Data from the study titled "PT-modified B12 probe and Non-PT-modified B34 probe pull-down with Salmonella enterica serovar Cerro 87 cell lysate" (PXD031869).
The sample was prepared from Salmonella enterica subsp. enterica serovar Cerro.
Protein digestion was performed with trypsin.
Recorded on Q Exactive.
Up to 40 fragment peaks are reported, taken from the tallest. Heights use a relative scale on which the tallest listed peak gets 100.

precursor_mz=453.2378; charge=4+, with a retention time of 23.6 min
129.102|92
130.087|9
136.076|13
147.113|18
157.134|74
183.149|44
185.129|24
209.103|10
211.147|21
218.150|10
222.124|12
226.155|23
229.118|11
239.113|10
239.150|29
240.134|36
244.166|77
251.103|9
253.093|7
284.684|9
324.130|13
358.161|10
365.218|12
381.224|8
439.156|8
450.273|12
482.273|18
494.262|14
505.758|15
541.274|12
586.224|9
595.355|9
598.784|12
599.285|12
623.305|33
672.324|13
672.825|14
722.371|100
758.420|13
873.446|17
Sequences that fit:
1) QKPIFDAHDYLTHPK, 99%
Formula: C84H124N22O23
Monoisotopic mass: 1808.9210 Da
Precursor mass error: +0.6 ppm
Intensity explained: 53%
Bond coverage: 11 of 14
Source protein: ParA family protein (A8D33_23720, A0A3V7DK01)
Protein positions: 87-101
Protein's organism: Salmonella enterica
Precursor neutral mass: 1808.922 Da
Termini: one end was not made by the enzyme
Matched peaks: 129.10 y1-H2O, 130.09 y1-NH3, 136.08 immonium Y, 147.11 y1, 226.16 y2-H2O, 239.15 b2-H2O, 240.13 b2-NH3, 244.17 y2, 324.13 internal DAH, 381.22 y3, 439.16 internal DAHD, 450.27 b4-NH3, 482.27 y4, 505.76 y8++, 541.27 y9++, 595.36 y5, 598.78 y10++, 599.29 b10-H2O++, 672.32 y11++, 672.83 y11++ M+1, 758.42 y6, 873.45 y7